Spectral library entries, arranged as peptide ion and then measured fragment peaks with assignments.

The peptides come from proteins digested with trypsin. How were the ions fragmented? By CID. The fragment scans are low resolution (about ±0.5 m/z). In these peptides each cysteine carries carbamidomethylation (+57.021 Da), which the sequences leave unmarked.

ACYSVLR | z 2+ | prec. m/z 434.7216
171.00 3
175.01 15 y1
186.44 3
204.15 3 a2
214.91 17
231.95 29 b2
247.08 3
285.18 3
288.26 5 y2
304.15 4
322.19 4
333.71 3
348.56 9
367.17 3 a3
378.44 4
380.47 3
385.26 15
387.47 3
389.02 3
390.22 6
394.94 5
398.02 5
399.28 12 y6^2+
402.74 3
410.61 3
412.79 12
413.61 7
414.78 3
416.20 24
417.29 14
419.59 3
422.34 7
423.05 4
425.15 34
425.83 20 parent-H2O^2+
426.45 6
444.49 3
445.40 3
471.33 4
474.41 25 y4
486.44 4
508.26 4
527.43 4
529.88 6
554.27 3
577.39 3
578.39 2
583.20 3
586.22 4
590.42 3
602.51 4
603.21 3
607.49 4
610.24 3
611.17 3
619.49 3
637.46 100 y5
638.24 3
665.60 3
672.47 4
696.31 8
697.39 4
753.89 4
754.66 3
Posterior probability: 98%

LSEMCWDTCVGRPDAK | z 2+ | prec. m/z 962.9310
426.30 13
430.35 12 y4
462.21 6
515.35 7
574.37 5
586.59 6 y5
643.56 35 y6
644.50 8 y6 isotope
680.57 5
701.25 7
715.60 6
717.37 5
742.60 18 y7
743.49 6 y7 isotope
761.31 6
786.54 6
789.33 9 b6-H2O
798.48 25 y13^2+
853.99 14 y14-H2O^2+
862.96 17 y14^2+
875.45 8
896.83 6
897.67 9 y15-H2O^2+
899.68 6
901.42 8
902.58 20 y8
905.98 9
906.80 9
919.62 8
921.86 16
922.51 19 b7
931.10 8
932.65 5
942.42 6
944.85 21
945.68 22
946.61 8
948.96 6
985.46 5 y9-H2O
986.54 8 y9-NH3
1003.58 77 y9
1004.52 31 y9 isotope
1042.78 5
1087.33 7
1101.00 7
1101.98 6
1118.60 33 y10
1119.60 13 y10 isotope
1188.67 6
1264.54 6 b10-H2O
1304.60 31 y11
1305.70 14 y11 isotope
1319.57 6
1378.89 6
1464.62 15 y12
1465.52 9 y12 isotope
1495.44 30 b12
1496.40 25 b12 isotope
1595.37 5
1689.63 5 b14-H2O
1690.70 6 b14-NH3
1707.61 100 b14
1708.79 55 b14 isotope
1778.96 6 b15
Posterior probability: 99%

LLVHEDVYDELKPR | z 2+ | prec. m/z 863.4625
272.10 15 y2
364.34 7
382.14 8 y3-H2O
400.32 9 y3
429.30 7
463.55 6 b4
513.45 19 y4
515.95 7
516.97 5
592.32 9 b5
614.54 8
642.42 71 y5
643.42 6 y5 isotope
661.64 7
663.63 13
692.23 8
701.02 100 y11^2+
707.51 8 b6
732.93 11
739.76 7
741.51 7 y12-H2O^2+
750.71 68 y12^2+
757.71 21
768.90 6
798.24 16
806.55 29 b7
818.19 9
820.04 7
832.66 10
833.64 10
836.18 6
845.50 18
846.39 7
853.04 9
890.58 7
920.53 42 y7
921.50 9 y7 isotope
969.63 10 b8
987.73 6
1019.79 29 y8
1020.67 5 y8 isotope
1039.58 14
1041.54 7
1075.24 14
1084.46 37 b9
1085.62 11 b9 isotope
1115.71 6
1117.70 11
1132.08 20
1134.64 65 y9
1135.53 16 y9 isotope
1181.46 38
1213.54 29 b10
1245.58 12 y10-H2O
1246.73 8
1263.59 56 y10
1264.65 11 y10 isotope
1279.62 6
1326.64 29 b11
1400.68 27 y11
1401.67 9 y11 isotope
1437.01 8
1454.54 24 b12
1499.76 10 y12
Posterior probability: 99%

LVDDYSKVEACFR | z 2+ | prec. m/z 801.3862
322.32 6 y2
374.41 5
394.21 6
411.26 9 b7^2+
412.31 6
455.33 6 y7^2+
463.53 5
481.23 9
482.41 11 y3
496.15 5
499.00 10 y8^2+
503.24 7
507.29 12
525.43 10 b9^2+
553.34 51 y4
554.45 6 y4 isotope
561.41 6
580.44 19 y9^2+
588.26 5 b5-H2O
594.46 5
606.22 9 b5
622.71 5
626.25 5
637.27 6
638.15 48 y10^2+
656.14 7
665.28 7
666.37 7
671.58 5
682.45 79 y5
683.57 12 y5 isotope
695.52 55 y11^2+
735.72 7
744.66 8
745.57 12
757.62 11
758.56 10
768.74 6
779.18 13
780.26 11
781.48 100 y6
782.59 25 y6 isotope
783.48 28
784.45 13
821.46 5 b7
823.51 7
878.91 6
902.61 15 b8-H2O
909.53 53 y7
910.54 16 y7 isotope
920.59 6 b8
921.57 6
978.91 7
996.58 79 y8
997.52 12 y8 isotope
998.21 7
1015.46 6
1049.44 11 b9
1159.57 19 y9
1160.60 9 y9 isotope
1228.59 5
1389.57 24 y11
1390.61 16 y11 isotope
1409.73 5 b12-H2O
Posterior probability: 99%